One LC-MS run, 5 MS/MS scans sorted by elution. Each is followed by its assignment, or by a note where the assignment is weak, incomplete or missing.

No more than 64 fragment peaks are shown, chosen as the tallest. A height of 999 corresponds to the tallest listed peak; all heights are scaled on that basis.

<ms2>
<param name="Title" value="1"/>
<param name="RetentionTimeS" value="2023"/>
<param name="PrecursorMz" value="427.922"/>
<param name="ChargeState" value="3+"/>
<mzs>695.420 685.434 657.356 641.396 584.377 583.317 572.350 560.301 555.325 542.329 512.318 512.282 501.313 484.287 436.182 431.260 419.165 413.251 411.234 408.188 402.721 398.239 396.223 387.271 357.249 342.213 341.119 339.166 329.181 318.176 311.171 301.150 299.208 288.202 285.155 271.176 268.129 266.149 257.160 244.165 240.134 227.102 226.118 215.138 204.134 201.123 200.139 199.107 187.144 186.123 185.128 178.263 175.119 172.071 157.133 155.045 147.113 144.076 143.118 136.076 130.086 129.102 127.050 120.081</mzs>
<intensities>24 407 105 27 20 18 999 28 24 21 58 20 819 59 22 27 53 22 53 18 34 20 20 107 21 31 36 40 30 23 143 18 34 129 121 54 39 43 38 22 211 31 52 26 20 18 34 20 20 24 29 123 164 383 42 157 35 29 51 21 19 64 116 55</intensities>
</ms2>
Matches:
1. [+57.0215]-AVGKVIPELNGK (long shot, 35%)
Assigned peaks:
- 129.102: y(1)-H2O
- 130.086: y(1)-NH3
- 147.113: y(1)
- 186.123: y(2)-H2O
- 200.139: a(2)
- 204.134: y(2)
- 257.160: a(3)
- 285.155: b(3)
- 301.150: y(3)-NH3
- 318.176: y(3)
- 329.181: y(6) 2+
- 396.223: b(4)-NH3
- 413.251: b(4)
- 431.260: y(4)
- 512.318: b(5)
- 560.301: y(5)
- 657.356: y(6)

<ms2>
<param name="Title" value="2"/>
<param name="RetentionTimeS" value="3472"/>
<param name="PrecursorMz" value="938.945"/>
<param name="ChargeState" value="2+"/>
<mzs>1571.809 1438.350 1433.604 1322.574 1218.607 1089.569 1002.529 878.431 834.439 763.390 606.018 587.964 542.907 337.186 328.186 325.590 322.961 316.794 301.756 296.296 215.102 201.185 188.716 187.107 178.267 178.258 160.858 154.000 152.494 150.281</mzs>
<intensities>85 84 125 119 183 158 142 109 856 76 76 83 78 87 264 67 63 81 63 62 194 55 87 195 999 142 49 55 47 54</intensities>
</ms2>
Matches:
1. DVIVQDDDVDC[+57.0215]TLVE[+14.0157]K (long shot, 30%)
Assigned peaks:
- 187.107: a(2)
- 215.102: b(2)
- 328.186: b(3)
- 878.431: y(7)
- 1322.574: y(11)
- 1433.604: y(12)-NH3

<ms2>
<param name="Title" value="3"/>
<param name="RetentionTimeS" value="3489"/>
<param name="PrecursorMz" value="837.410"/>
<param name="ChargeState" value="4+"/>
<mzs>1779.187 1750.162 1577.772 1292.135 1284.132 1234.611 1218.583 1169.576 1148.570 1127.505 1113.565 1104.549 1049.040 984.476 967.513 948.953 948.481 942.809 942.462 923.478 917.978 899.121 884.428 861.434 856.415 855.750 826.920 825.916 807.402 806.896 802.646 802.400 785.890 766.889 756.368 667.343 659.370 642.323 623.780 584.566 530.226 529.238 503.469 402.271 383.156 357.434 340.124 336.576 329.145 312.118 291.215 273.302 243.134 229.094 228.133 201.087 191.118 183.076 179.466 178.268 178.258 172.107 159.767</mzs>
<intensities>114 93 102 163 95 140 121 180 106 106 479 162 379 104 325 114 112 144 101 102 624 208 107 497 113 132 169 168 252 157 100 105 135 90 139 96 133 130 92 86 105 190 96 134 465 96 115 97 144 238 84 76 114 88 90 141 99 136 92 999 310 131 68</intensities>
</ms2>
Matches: unidentified

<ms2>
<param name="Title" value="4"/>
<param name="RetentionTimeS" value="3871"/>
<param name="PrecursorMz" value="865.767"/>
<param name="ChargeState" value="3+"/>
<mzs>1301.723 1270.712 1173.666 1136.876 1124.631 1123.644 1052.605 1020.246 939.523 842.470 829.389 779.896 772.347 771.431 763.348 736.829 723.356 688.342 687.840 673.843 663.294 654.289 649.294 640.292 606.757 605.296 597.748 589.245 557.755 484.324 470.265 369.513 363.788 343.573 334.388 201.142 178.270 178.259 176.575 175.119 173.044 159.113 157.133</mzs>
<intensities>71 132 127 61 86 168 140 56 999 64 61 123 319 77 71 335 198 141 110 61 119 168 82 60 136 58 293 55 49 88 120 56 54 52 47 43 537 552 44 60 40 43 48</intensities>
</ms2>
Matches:
1. RRGSSGSVDET[+79.9663]LFALPAASEPVIR (long shot, 30%)
2. RRGS[+79.9663]SGSVDETLFALPAASEPVIR (long shot, 20%)
3. RRGSS[+79.9663]GSVDETLFALPAASEPVIR (long shot, 20%)
4. RRGSSGS[+79.9663]VDETLFALPAASEPVIR (long shot, 15%)
Assigned peaks for the leading candidate:
- 175.119: y(1)
- 470.265: y(9) 2+
- 484.324: y(4)
- 597.748: b(11)-H2O 2+
- 606.757: b(11) 2+
- 654.289: b(12)-H2O 2+
- 663.294: b(12) 2+
- 687.840: b(13)-H3PO4 2+
- 688.342: b(7)
- 723.356: b(14)-H3PO4 2+
- 736.829: b(13) 2+
- 763.348: b(14)-H2O 2+
- 771.431: y(7)
- 772.347: b(14) 2+
- 779.896: b(15)-H3PO4 2+
- 842.470: y(8)
- 939.523: y(9)
- 1052.605: y(10)
- 1123.644: y(11)
- 1270.712: y(12)

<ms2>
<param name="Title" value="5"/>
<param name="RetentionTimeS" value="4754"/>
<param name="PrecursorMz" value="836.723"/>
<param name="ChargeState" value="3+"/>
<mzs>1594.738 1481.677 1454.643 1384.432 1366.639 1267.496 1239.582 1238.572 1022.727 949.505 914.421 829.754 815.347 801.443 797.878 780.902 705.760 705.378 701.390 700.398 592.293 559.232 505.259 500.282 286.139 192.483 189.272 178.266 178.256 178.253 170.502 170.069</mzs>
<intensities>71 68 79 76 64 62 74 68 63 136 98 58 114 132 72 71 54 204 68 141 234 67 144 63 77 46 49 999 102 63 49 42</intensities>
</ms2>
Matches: unknown

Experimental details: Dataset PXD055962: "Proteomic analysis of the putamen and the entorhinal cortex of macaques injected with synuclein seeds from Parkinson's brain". Sample details: organism: Papio (baboon). Digestion protease: trypsin. Acquired on Orbitrap Fusion Lumos with HCD.